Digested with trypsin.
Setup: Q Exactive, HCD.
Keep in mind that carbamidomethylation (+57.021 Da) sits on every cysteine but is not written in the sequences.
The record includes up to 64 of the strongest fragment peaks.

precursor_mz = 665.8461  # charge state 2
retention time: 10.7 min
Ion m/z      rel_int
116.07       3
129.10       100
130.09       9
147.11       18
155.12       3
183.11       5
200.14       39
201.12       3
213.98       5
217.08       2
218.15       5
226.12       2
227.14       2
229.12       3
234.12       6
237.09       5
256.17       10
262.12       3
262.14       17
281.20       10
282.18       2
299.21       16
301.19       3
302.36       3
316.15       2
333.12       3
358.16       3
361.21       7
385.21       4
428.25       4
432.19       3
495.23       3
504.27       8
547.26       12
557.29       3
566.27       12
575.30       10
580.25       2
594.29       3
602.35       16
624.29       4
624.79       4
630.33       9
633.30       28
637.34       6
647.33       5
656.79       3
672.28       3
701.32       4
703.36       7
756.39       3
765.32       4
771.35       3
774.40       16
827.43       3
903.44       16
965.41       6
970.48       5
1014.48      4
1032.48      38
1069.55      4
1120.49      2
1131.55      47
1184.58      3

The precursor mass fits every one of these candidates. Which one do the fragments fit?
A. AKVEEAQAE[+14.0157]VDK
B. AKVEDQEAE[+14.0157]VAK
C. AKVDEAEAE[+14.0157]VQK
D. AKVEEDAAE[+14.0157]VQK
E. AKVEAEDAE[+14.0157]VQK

Answer: A
Match counts for b and y ions: 20 for A, 11 for B, 7 for C, 11 for D and 10 for E.

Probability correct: 90%
Explained peaks: 129.10 y1-H2O | 130.09 y1-NH3 | 147.11 y1 | 183.11 b2-NH3 | 200.14 b2 | 201.12 internal VE-CO | 229.12 internal VE | 262.14 y2 | 281.20 b3-H2O | 282.18 b3-NH3 | 299.21 b3 | 358.16 internal VEE | 361.21 y3 | 428.25 b4 | 504.27 y4 | 557.29 b5 | 575.30 y5 | 630.33 y11²⁺ | 703.36 y6 | 756.39 b7 | 774.40 y7 | 827.43 b8 | 903.44 y8 | 970.48 b9 | 1014.48 y9-H2O | 1032.48 y9 | 1069.55 b10 | 1131.55 y10 | 1184.58 b11